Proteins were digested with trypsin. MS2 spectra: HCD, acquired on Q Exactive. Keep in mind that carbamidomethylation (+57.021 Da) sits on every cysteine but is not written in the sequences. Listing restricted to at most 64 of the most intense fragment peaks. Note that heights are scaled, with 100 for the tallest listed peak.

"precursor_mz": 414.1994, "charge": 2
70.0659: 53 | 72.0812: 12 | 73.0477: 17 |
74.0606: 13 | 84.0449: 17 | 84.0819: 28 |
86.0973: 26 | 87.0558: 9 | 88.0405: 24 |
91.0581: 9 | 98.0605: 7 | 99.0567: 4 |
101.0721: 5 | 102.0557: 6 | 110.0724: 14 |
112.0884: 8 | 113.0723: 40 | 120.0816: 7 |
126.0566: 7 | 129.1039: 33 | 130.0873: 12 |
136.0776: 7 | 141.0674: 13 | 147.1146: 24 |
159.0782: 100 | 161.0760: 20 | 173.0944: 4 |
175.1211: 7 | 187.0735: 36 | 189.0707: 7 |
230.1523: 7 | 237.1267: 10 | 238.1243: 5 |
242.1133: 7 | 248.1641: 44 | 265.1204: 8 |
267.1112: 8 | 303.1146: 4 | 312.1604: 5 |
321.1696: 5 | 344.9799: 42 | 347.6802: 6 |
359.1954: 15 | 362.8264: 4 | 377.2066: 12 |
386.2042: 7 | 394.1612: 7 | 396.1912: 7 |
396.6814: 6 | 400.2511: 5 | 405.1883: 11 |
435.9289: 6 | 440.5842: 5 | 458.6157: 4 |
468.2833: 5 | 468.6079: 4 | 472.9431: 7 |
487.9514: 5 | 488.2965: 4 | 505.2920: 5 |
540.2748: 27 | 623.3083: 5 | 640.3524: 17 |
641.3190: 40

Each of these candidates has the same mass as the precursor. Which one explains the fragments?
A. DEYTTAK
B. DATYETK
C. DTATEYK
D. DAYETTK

Result: B, DATYETK.

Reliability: 99%
Interpreted peaks: 159.0782 is a2, 248.1641 is y2, 641.3190 is y5, 187.0735 is b2, 129.1039 is y1-H2O, 84.0819 is immonium K-NH3, 540.2748 is y4, 147.1146 is y1, 88.0405 is a1, 84.0449 is immonium E-H2O, 359.1954 is y3-H2O, 74.0606 is immonium T, 130.0873 is y1-NH3, 377.2066 is y3, 405.1883 is precursor-H2O(2+), 237.1267 is int(TY-CO), 265.1204 is int(TY), 230.1523 is y2-H2O, 136.0776 is immonium Y, 102.0557 is immonium E, 347.6802 is y6-H2O(2+), 312.1604 is y5-H2O(2+), 321.1696 is y5(2+), 623.3083 is y5-H2O, 173.0944 is int(AT)